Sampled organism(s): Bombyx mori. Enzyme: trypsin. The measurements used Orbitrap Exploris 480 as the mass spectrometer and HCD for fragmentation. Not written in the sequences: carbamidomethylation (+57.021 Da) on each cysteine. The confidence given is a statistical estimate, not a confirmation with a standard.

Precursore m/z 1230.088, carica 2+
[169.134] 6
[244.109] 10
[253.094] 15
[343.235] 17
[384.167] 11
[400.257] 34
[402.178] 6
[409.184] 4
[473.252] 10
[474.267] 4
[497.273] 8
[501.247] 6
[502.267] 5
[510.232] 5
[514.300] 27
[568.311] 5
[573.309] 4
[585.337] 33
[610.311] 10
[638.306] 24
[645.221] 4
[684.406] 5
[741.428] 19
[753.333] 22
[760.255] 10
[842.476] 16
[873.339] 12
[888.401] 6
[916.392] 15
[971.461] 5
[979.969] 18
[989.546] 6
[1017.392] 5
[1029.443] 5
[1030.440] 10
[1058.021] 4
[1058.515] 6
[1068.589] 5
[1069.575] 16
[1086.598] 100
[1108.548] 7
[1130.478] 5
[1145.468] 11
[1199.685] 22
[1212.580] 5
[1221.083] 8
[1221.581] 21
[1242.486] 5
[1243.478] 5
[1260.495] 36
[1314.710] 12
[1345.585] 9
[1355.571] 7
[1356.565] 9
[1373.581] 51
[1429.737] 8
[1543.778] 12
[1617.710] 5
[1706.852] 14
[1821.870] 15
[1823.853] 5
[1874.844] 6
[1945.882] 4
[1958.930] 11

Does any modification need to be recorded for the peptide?
The answer is no.

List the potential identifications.
GWTGVHDYNDDIPFTGVANGPVK (confidence 99%)

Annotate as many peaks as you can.
343.235	y3
400.257	y4
514.300	y5
585.337	y6
684.406	y7
741.428	y8
842.476	y9
989.546	y10
1086.598	y11
1199.685	y12
1314.710	y13
1429.737	y14
1543.778	y15
1706.852	y16
1821.870	y17
1958.930	y18
979.969	y18²⁺
1058.021	y20²⁺
244.109	b2
402.178	b4
501.247	b5
638.306	b6
753.333	b7
916.392	b8
1030.440	b9
1145.468	b10
1260.495	b11
1373.581	b12
1617.710	b14
1874.844	b17
1945.882	b18
497.273	y5-NH3
568.311	y6-NH3
1068.589	y11-H2O
1069.575	y11-NH3
971.461	y18-NH3²⁺
384.167	b4-H2O
1242.486	b11-H2O
1243.478	b11-NH3
1355.571	b12-H2O
1356.565	b12-NH3
473.252	a5
610.311	a6
888.401	a8
1345.585	a12
1221.083	precursor-H2O²⁺
1221.581	precursor-NH3²⁺
253.094	internal-HD
409.184	internal-GVHD
502.267	internal-PFTGV
573.309	internal-PFTGVA
1058.515	y20²⁺ 13C

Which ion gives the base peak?
Ion y11 is the peak at m/z 1086.598: the last 11 residues (PFTGVANGPVK), charge 1+.

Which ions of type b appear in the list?
b2, b4, b5, b6, b7, b8, b9, b10, b11, b12, b14, b17 and b18.

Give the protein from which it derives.
GH18 domain-containing protein (100141460, A0A8R2LVZ8), residues 480 to 502; the same sequence is also encoded elsewhere (other genes: 1).